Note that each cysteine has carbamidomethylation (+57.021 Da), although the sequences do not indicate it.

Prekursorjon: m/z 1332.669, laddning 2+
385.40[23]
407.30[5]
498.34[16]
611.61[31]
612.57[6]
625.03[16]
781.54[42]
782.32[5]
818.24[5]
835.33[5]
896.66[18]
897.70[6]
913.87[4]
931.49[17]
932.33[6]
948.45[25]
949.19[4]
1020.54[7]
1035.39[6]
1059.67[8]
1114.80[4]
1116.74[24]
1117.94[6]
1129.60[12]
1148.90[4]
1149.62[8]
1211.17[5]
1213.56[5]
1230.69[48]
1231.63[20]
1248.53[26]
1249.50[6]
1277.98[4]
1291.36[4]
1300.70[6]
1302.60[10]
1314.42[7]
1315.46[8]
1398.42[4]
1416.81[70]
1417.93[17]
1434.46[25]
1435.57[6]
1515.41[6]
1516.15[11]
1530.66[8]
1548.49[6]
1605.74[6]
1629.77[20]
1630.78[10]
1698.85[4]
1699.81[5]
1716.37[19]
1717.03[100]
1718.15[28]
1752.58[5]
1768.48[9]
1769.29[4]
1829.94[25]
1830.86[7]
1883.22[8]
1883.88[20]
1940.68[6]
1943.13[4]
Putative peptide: NEYW(+31.99)PLISNVADNGYDGLLIIPR (0.90)
Formula: C121H182N30O38
Monoisotopic mass: 2663.3231 Da
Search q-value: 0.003
Precursor neutral mass: 2663.323 Da
Fragment ions:
m/z 385.40: y3
m/z 407.30: b3
m/z 498.34: y4
m/z 611.61: y5
m/z 612.57: y5 13C
m/z 625.03: b4
m/z 781.54: y7
m/z 818.24: b6-NH3
m/z 835.33: b6
m/z 896.66: y8
m/z 897.70: y8 13C
m/z 931.49: b7-NH3
m/z 932.33: b7-NH3 13C
m/z 948.45: b7
m/z 1020.54: y19²⁺
m/z 1035.39: b8
m/z 1059.67: y9
m/z 1116.74: y10
m/z 1117.94: y10 13C
m/z 1129.60: y20²⁺
m/z 1149.62: b9
m/z 1211.17: y21²⁺
m/z 1213.56: y11-NH3
m/z 1230.69: y11
m/z 1248.53: b10
m/z 1249.50: b10 13C
m/z 1302.60: b11-NH3
m/z 1416.81: y13
m/z 1417.93: y13 13C
m/z 1434.46: b12
m/z 1435.57: b12 13C
m/z 1530.66: b13-H2O
m/z 1605.74: b14
m/z 1629.77: y15
m/z 1630.78: y15 13C
m/z 1698.85: y16-H2O
m/z 1699.81: y16-NH3
m/z 1717.03: y16
m/z 1718.15: y16 13C
m/z 1829.94: y17
m/z 1830.86: y17 13C
m/z 1883.88: b16
m/z 1940.68: b17
m/z 1943.13: y18

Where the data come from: The biological material was derived from Verticillium longisporum. The sample: strain: Vl43; material: culture supernatant (exoproteome); medium: simulated xylem medium; time: 4 days in test medium after 4 days pre-culture. Protein cleavage by trypsin. Spectra were acquired by CID fragmentation; the instrument was LTQ Orbitrap Velos. MS2 resolution: low (0.5 m/z tolerance).